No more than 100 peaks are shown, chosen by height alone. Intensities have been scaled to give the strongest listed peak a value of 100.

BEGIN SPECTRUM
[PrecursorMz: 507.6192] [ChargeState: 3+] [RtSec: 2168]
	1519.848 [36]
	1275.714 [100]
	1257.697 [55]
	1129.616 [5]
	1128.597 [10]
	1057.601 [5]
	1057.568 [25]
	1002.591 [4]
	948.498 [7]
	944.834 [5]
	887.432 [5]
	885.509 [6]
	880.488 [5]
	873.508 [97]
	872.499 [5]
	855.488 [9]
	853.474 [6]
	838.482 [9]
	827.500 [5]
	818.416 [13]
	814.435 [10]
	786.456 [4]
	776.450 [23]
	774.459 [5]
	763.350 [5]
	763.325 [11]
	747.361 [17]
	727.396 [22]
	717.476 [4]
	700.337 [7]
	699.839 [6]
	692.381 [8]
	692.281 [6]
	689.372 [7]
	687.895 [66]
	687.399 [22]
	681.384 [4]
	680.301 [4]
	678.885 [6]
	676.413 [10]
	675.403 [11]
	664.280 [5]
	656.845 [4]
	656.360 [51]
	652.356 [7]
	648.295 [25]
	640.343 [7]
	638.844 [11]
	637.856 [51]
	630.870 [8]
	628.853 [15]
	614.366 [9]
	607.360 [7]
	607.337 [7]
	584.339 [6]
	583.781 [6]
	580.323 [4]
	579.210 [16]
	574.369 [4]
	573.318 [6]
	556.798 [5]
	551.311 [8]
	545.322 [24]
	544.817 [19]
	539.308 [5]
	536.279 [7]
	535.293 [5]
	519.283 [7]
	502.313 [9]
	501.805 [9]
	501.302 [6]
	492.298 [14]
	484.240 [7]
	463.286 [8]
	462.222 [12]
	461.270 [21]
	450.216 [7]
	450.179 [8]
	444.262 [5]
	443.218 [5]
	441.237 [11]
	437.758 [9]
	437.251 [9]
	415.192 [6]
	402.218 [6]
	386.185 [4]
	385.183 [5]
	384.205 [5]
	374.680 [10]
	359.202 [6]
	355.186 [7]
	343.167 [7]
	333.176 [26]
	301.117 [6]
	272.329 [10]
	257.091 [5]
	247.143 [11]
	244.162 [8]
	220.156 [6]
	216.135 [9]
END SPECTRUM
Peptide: FVWSKPTTIKDAK (99%)
Calculated monoisotopic mass: 1519.8399 Da
Precursor mass error: -2.7 ppm
Observed mass: 1519.836 Da
Ion assignments:
ion	m/z
b2	247.143
y3	333.176
y8++	437.251
y4	461.270
y9-H2O++	492.298
y9++	501.302
y10++	544.817
y10++ isotope	545.322
y11-H2O++	628.853
y11++	637.856
b11++	652.356
int PTTIKD	656.360
y6	675.403
y12-NH3++	678.885
y12++	687.399
b6-H2O	727.396
y7	776.450
y8-H2O	855.488
y8	873.508
y11-NH3	1257.697

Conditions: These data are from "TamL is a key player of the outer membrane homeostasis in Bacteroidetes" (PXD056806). This one is from Flavobacterium johnsoniae. The sample: medium: CYE medium. The digesting enzyme was trypsin. Source instrument: timsTOF Pro.